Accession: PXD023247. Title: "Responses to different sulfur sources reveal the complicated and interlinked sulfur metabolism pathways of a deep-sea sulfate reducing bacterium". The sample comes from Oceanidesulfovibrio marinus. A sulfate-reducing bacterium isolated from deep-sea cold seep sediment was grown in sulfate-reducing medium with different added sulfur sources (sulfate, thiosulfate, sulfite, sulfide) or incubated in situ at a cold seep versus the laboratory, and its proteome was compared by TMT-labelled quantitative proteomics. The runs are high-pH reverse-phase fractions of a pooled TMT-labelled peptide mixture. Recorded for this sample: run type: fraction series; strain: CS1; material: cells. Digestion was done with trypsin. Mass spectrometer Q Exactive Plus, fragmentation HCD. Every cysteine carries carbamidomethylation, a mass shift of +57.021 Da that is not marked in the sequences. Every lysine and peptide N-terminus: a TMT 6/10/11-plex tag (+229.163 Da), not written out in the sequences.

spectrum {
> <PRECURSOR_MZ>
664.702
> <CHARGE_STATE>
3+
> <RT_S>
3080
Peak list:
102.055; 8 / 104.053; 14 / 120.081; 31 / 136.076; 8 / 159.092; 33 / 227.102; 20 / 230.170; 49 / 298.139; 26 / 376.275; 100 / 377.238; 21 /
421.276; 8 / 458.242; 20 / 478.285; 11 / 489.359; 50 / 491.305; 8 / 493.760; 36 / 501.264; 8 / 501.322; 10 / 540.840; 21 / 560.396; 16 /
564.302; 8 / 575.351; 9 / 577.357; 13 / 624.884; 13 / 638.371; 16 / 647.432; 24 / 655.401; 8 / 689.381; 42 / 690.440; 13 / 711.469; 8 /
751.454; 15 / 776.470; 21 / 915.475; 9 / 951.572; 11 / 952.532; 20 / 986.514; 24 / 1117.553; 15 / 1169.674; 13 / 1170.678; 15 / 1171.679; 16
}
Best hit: FGGPTPEAMVESALK, 99%
PTMs: only the fixed ones | Formula: C84[13C]8H148N18[15N]2O26S | Bonds covered: 10 of 14 | Species: Oceanidesulfovibrio marinus | Precursor neutral mass: 1991.084 Da
Fragment matches: 102.06 imm(E), 104.05 imm(M), 120.08 imm(F), 227.10 internal PE, 230.17 tag ion, 298.14 internal PEA, 376.28 y1, 377.24 b1, 489.36 y2, 560.40 y3, 647.43 y4, 689.38 b5, 776.47 y5, 915.48 b7, 986.51 b8, 1117.55 b9
Looks chimeric with: FTVLFDK/2 at m/z 664.41, with 478.29 b2, 491.31 y2, 577.36 b3, 638.37 y3, 690.44 b4, 751.45 y4, 951.57 y6, 952.53 b6